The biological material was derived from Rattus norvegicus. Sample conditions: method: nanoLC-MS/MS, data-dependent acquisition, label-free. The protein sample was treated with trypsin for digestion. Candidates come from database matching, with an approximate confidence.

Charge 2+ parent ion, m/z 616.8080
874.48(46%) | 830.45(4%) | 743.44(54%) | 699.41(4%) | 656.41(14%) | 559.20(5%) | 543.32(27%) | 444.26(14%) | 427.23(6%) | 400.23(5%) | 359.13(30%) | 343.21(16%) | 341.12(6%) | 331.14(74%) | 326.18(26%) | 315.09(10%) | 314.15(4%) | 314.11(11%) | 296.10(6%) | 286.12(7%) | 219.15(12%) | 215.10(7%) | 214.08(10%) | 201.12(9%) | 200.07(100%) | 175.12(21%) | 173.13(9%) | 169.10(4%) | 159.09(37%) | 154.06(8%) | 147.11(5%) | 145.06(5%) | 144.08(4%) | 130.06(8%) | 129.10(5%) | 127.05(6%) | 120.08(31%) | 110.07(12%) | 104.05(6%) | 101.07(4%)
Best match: (+57.02)-DWMSIVTPAR - toss-up, 55%; alternatively D(+57.02)WMSIVTPAR - long shot, 15%
Localization is not certain.
Marked peaks (top candidate):
a2	331.14
y7	743.44
y8	874.48
W immonium	159.09
b2	359.13
y5	543.32
y3-NH3	326.18
y1	175.12
y3	343.21
y6	656.41
y4	444.26
int(SI-CO)	173.13
int(SI)	201.12
b2-H2O	341.12
M immonium	104.05
y4-NH3	427.23
b4-H2O	559.20
a1	145.06
int(PA)	169.10